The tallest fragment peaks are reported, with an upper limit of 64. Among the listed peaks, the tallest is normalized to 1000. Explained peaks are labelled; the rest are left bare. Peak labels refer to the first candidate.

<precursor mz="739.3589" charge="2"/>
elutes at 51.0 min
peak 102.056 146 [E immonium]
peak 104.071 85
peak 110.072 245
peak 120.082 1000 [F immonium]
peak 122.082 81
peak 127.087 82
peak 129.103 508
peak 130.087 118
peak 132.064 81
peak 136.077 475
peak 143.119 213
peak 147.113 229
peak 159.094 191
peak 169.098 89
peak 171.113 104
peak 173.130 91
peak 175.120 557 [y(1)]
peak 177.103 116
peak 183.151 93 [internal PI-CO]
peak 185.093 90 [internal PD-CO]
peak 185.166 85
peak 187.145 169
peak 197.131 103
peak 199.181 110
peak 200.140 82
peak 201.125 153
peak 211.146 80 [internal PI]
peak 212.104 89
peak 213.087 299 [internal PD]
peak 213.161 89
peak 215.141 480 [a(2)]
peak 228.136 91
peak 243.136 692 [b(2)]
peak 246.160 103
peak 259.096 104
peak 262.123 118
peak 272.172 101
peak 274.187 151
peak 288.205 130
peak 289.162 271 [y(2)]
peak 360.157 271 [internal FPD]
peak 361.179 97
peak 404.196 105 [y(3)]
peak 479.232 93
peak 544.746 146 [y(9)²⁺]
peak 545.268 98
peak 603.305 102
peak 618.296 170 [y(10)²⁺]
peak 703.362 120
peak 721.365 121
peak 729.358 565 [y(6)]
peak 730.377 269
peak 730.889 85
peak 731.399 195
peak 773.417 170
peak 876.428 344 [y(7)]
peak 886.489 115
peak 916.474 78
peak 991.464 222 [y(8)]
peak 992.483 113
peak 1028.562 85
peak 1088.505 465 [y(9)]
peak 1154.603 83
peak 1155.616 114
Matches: {"LEFPDFPIDDNR": "confident"}
Mass error: +10.0 ppm; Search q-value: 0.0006; Protein's organism: Homo sapiens; Observed mass: 1476.703 Da

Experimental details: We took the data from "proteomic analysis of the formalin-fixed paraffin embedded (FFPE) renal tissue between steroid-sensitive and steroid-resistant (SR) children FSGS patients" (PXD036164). The sample is from Homo sapiens. Recorded for this sample: material: kidney biopsy, formalin-fixed paraffin-embedded; clinical group: focal segmental glomerulosclerosis (children). Protease used: trypsin. Which instrument and fragmentation? Q Exactive HF and HCD.